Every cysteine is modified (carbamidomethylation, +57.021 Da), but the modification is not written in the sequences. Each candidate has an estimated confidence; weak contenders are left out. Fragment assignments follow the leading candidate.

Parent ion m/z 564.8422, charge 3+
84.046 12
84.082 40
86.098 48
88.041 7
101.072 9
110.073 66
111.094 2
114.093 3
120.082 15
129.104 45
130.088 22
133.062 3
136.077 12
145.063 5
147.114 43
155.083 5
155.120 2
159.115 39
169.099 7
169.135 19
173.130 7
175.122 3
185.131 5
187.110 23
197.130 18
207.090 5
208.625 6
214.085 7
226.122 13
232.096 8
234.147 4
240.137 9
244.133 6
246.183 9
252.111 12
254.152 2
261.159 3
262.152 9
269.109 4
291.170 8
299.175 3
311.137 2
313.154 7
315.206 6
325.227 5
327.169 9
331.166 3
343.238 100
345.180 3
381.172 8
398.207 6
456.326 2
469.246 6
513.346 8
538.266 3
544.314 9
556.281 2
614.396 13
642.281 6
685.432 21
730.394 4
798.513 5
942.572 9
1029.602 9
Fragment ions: none
Shortlist: not identified

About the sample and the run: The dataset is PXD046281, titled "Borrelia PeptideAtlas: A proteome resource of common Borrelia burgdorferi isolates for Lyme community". Sample origin: Borreliella burgdorferi. The sample: strain: B31; time: stationary phase; method: Q Exactive.